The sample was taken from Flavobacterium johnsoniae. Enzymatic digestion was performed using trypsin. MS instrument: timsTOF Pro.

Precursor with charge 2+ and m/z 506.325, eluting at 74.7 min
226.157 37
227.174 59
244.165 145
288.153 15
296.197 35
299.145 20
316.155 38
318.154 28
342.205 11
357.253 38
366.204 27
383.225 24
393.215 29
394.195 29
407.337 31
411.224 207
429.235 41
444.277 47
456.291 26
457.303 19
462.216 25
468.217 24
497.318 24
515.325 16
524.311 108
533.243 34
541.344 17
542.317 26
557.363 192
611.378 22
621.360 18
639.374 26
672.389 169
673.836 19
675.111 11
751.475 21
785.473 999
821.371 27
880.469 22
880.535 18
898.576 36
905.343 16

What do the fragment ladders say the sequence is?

In neutral form, the 2+ precursor at m/z 506.325 has a mass of 1010.635 Da.

The y ions, taken from the C-terminus, build up from water plus a proton (19.018):
y2 244.165: +225.147 = perhaps K + P (order unknown)
y3 357.253: +113.088 = L/I
y4 444.277: +87.024 = S
y5 557.363: +113.086 = L/I
y6 672.389: +115.026 = D
y7 785.473: +113.084 = L/I
The gap from the last y ion to the whole peptide (MH+) is 226.17, which corresponds to maybe L/I + L/I

Result: (226.17 Da)LDLSL(225.147 Da), incomplete where a mass is shown. Read L as L or I.

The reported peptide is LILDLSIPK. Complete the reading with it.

226.17: LI, 226.168 by calculation
225.147: PK, 225.148 by calculation
Whole peptide: calculated 1010.638 Da, measured 1010.635.

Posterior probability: 0.99
Fragment annotation: 244.17: y2, 357.25: y3, 444.28: y4, 557.36: y5, 672.39: y6, 785.47: y7, 227.17: b2, 880.54: y8-H2O, 497.32: parent-H2O++, 429.24: internal LDLS